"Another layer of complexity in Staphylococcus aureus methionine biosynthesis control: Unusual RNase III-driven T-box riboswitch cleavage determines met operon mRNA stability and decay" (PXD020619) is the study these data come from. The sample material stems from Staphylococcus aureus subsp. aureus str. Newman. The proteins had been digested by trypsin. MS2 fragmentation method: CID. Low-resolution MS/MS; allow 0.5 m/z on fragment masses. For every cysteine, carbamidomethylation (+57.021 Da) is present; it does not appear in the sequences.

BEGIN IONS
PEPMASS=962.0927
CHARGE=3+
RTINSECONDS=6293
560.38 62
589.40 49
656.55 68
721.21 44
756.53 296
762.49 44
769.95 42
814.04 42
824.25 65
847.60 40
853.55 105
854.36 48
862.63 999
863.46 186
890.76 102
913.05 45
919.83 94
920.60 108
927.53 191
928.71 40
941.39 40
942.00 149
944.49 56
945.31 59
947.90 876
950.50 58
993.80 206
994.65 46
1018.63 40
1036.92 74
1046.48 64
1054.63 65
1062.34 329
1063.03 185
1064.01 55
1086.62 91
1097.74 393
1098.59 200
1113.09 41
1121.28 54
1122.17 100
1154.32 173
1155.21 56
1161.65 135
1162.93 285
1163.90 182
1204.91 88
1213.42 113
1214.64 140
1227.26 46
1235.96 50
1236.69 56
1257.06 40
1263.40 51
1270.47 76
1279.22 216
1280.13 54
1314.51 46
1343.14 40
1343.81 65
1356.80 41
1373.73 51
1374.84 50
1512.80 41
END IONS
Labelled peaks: 756.53: y12^2+, 814.04: y13^2+, 862.63: y14^2+, 993.80: y16^2+, 1062.34: y17^2+, 1097.74: y18^2+, 1154.32: y19^2+, 1279.22: y21^2+, 890.76: y22^3+, 762.49: b7, 1046.48: b9, 1161.65: b10, 1373.73: b12, 919.83: y15^2+ or y23^3+, 1374.84: b12 isotope
Proposed peptide: (+26)-TSLSYIAHFDPDAENESDENRYER (prob. 80%) or something else (prob. 20%)